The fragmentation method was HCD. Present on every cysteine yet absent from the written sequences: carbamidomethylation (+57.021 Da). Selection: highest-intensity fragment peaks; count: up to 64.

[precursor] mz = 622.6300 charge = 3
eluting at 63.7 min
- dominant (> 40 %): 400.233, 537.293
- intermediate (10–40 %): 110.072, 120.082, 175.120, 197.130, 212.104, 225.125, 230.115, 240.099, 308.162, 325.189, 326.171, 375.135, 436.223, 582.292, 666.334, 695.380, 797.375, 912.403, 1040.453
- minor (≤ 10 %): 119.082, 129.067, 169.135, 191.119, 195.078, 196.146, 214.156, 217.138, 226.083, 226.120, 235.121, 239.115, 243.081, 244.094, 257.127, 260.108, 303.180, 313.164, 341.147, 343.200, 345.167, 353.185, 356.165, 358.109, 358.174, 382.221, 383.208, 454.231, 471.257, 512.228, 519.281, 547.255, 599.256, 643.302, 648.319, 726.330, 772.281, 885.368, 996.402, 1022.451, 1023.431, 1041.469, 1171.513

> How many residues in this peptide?
The peptide has 15 residues.

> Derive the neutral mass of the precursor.
1864.868 Da [(m/z − 1.00728) × 3].

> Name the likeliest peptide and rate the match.
#1 (pyro)-QLTQQLMQDMEHPQR 0.99

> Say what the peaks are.
- 110.07: immonium H
- 175.12: y1
- 197.13: a2
- 212.10: internal TQ-H2O
- 225.13: b2
- 226.12: internal PQ
- 230.12: internal TQ
- 235.12: internal HP
- 244.09: internal QD
- 257.13: internal QQ
- 260.11: internal MQ
- 303.18: y2
- 308.16: b3-H2O
- 325.19: internal LTQ-H2O
- 326.17: b3
- 343.20: internal LTQ
- 358.17: internal TQQ
- 375.14: internal MQD
- 382.22: y3-H2O
- 383.21: y3-NH3
- 400.23: y3
- 436.22: b4-H2O
- 454.23: b4
- 471.26: internal LTQQ
- 512.23: y8-NH3++
- 519.28: y4-H2O
- 537.29: y4
- 582.29: b5
- 648.32: y5-H2O
- 666.33: y5
- 695.38: b6
- 797.38: y6
- 912.40: y7
- 1022.45: y8-H2O
- 1023.43: y8-NH3
- 1040.45: y8
- 1171.51: y9

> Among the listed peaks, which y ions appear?
y1, y2, y3, y4, y5, y6, y7, y8 and y9.

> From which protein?
Zyxin (ZYX, Q15942), residues 361 to 375.